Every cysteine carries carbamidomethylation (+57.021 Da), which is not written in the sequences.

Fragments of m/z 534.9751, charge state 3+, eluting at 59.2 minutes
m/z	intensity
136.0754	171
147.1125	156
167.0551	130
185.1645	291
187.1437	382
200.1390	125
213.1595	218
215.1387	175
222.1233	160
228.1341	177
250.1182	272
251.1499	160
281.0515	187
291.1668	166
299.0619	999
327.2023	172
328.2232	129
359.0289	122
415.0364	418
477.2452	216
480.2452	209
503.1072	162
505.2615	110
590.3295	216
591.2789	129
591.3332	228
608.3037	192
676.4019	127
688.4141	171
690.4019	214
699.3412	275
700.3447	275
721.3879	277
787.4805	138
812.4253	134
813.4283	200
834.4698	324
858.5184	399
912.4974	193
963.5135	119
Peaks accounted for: 147.1125 -> y1, 187.1437 -> a2, 215.1387 -> b2, 327.2023 -> int(LVN), 328.2232 -> b3, 480.2452 -> y4, 591.2789 -> y5-NH3, 608.3037 -> y5, 721.3879 -> y6, 834.4698 -> y7, 963.5135 -> y8
Peptide call: TILVNVELIQFGEK 99%
Modifications: none | Theoretical neutral mass: 1601.9029 Da | Precursor error: +0.4 ppm | Intensity explained: 25% | Bond coverage: 8 of 13 | Species: Drosophila melanogaster | Observed mass: 1601.903 Da | Stretches of unproven order: T1-I2, V4-V6, F11-E13

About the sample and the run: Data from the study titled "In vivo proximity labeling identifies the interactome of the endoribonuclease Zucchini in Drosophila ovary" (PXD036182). Origin (species): Drosophila melanogaster. Sample conditions: material: ovary; genotype: transgenic Zucchini-TurboID; treatment: bait: Zucchini-TurboID; extract: streptavidin-enriched biotinylated peptides. Protease for the digest: trypsin. Instrument = Orbitrap Eclipse; fragmentation = HCD.